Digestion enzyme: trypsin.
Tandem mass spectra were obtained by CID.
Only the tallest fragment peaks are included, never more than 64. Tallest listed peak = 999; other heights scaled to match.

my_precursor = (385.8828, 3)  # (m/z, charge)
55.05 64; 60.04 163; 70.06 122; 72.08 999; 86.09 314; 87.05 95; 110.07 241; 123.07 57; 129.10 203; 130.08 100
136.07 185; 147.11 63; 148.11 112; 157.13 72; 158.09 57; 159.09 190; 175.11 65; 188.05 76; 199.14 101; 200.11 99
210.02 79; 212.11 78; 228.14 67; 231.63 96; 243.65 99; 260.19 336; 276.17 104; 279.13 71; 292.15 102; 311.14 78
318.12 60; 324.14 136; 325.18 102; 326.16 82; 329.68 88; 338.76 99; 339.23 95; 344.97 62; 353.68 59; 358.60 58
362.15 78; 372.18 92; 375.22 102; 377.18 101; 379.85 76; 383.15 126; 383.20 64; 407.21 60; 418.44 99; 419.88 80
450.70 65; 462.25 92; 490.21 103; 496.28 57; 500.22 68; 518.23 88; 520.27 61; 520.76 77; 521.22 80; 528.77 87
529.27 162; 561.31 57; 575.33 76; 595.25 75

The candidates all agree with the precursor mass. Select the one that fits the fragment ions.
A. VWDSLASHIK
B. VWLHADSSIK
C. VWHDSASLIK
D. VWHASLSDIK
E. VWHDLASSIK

Option D, VWHASLSDIK. Totals of matched b and y ions: 3 for A, 3 for B, 4 for C, 8 for D and 5 for E.

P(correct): 90%
Peak annotations: 147.11 y1, 260.19 y2, 375.22 y3, 462.25 y4, 231.63 y4++, 575.33 y5, 528.77 y9++, 212.11 b3++, 129.10 y1-H2O, 130.08 y1-NH3, 520.27 y9-NH3++, 72.08 V immonium, 86.09 L/I immonium, 110.07 H immonium, 159.09 W immonium